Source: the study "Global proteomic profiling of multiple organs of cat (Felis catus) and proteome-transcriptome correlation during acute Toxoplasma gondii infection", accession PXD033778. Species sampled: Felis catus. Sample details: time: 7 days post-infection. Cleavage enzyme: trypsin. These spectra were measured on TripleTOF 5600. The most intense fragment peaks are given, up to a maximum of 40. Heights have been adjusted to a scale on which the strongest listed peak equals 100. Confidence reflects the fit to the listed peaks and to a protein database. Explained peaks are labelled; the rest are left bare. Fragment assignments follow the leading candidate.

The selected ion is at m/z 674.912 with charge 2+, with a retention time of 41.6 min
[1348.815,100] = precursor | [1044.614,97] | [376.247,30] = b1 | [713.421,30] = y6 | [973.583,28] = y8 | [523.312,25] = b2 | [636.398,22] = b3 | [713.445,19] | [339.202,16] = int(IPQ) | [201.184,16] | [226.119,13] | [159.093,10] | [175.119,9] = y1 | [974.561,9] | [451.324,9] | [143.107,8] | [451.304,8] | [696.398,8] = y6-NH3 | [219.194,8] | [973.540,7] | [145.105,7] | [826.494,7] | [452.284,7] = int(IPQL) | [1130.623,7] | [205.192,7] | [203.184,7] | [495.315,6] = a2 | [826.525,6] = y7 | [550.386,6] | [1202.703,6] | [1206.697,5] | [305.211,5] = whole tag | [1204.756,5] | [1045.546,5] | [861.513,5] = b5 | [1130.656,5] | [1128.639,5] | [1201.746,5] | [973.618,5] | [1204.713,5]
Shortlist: {"[+304.2054]-AFIPQLLSR": "99%"}
Share of listed intensity explained: 51% | Bonds covered: 5 of 8 | From protein: Insulin degrading enzyme (IDE, A0ABI7XGX2) | Precursor neutral mass: 1347.809 Da | Order not fixed by the main ion series: P4-Q5, L6-S8